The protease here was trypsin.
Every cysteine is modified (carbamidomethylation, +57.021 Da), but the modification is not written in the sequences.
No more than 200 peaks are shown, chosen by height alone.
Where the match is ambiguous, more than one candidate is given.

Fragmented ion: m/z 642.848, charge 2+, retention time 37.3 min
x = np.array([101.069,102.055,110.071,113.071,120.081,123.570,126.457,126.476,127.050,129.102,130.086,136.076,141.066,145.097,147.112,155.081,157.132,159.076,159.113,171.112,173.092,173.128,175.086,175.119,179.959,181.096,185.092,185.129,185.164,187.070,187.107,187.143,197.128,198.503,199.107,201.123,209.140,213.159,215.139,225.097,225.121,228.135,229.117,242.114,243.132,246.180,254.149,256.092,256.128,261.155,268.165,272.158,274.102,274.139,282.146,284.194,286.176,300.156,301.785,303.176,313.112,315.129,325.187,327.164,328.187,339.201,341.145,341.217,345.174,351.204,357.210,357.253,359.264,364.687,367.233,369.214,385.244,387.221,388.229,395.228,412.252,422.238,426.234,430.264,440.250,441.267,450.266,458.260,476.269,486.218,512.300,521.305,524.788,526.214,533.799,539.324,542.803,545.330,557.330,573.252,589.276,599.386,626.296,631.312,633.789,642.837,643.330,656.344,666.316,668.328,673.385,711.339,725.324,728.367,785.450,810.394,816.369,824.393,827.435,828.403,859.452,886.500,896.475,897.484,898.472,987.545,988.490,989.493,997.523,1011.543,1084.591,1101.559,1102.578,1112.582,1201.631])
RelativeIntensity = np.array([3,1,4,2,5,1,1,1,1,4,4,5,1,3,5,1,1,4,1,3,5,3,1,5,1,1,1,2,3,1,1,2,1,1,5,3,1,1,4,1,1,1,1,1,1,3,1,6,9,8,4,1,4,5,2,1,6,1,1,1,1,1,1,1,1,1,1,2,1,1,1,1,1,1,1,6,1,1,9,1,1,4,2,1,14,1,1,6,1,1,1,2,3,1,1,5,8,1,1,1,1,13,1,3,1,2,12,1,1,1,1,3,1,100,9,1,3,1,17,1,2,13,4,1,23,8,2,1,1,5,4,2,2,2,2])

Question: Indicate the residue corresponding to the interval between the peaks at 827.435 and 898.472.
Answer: A gap of 71.037 fits alanine (A), residue mass 71.037.

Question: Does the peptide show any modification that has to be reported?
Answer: No.

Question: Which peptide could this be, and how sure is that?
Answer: TATLAVPGADAAAR
Match confidence: 0.99

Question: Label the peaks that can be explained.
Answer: y8 728.37; y10 898.47; y9 827.44; b5-18 440.25; y4 388.23; b3-18 256.13; int(ATL) 286.18; b4-18 369.21; b5 458.26; b3 274.14; b2 173.09; y1 175.12; int(TL) 215.14; int(AD-28) 159.08; int(AVP) 268.17; int(AV) 171.11; y8-17 711.34; a2 145.10; y7 631.31; int(LA) 185.13; int(TL-28) 187.14; b2-18 155.08; int(VP) 197.13; int(VPG) 254.15; int(PGAD) 341.15; y8^2 364.69; b4 387.22; b6 557.33; int(AD) 187.07; int(AVPG) 325.19; a5 430.26; int(GADA) 315.13; int(ATLA) 357.21; int(TLAV) 385.24; int(LAV) 284.19; int(LA-28) 157.13

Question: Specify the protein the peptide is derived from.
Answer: Uncharacterized protein (SMACR_01926, A0A8S8ZCG9), residues 496 to 509.

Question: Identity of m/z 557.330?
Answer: What appears at m/z 557.330 is b6, namely the first 6 residues (TATLAV), charge 1+.